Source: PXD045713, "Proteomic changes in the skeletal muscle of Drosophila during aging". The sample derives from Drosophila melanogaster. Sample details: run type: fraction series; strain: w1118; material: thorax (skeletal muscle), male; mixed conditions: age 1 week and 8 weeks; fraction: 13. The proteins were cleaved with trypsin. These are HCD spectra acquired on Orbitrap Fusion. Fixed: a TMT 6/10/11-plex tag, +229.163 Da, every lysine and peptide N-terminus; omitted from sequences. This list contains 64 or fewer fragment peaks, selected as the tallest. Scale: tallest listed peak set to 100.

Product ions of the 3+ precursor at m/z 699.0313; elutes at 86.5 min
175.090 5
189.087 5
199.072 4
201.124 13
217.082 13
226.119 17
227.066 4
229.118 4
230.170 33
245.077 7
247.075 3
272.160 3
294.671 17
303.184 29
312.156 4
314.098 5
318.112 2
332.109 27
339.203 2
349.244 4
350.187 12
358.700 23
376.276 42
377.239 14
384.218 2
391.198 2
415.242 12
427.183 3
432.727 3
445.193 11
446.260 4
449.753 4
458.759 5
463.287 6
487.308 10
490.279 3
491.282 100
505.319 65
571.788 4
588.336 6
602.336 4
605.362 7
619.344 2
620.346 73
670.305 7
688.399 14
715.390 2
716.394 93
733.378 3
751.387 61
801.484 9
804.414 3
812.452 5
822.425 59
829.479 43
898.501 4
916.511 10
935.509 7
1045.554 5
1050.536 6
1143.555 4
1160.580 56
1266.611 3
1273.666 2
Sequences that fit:
1) FNPQLSEDIAMDEK | high
Modifications: only the fixed ones | Formula: C86[13C]8H149N19[15N]2O30S | Calculated mass: 2094.0709 Da | Backbone bonds with an ion: 13 of 13 | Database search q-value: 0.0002 | Order taken from the database: none
Fragment annotation:
175.090 5 none
189.087 5 SE-CO internal
199.072 4 SE-H2O internal
201.124 13 LS internal
217.082 13 SE internal
226.119 17 PQ internal
227.066 4 ED-H2O internal
229.118 4 DI internal
230.170 33 tag ion
245.077 7 ED internal
247.075 3 MD internal
272.160 3 none
294.671 17 none
303.184 29 none
312.156 4 none
314.098 5 SED-H2O internal
318.112 2 AMD internal
332.109 27 SED internal
339.203 2 PQL internal
349.244 4 a1
350.187 12 none
358.700 23 none
376.276 42 y1
377.239 14 b1
384.218 2 none
391.198 2 none
415.242 12 none
427.183 3 none
432.727 3 none
445.193 11 LSED internal
446.260 4 none
449.753 4 none
458.759 5 none
463.287 6 a2
487.308 10 y2-H2O
490.279 3 none
491.282 100 b2
505.319 65 y2
571.788 4 none
588.336 6 b3
602.336 4 y3-H2O
605.362 7 none
619.344 2 none
620.346 73 y3
670.305 7 PQLSED internal
688.399 14 a4
715.390 2 none
716.394 93 b4
733.378 3 y4-H2O
751.387 61 y4
801.484 9 a5
804.414 3 y5-H2O
812.452 5 b5-NH3
822.425 59 y5
829.479 43 b5
898.501 4 b6-H2O
916.511 10 b6
935.509 7 y6
1045.554 5 b7
1050.536 6 y7
1143.555 4 b8-NH3
1160.580 56 b8
1266.611 3 y9
1273.666 2 b9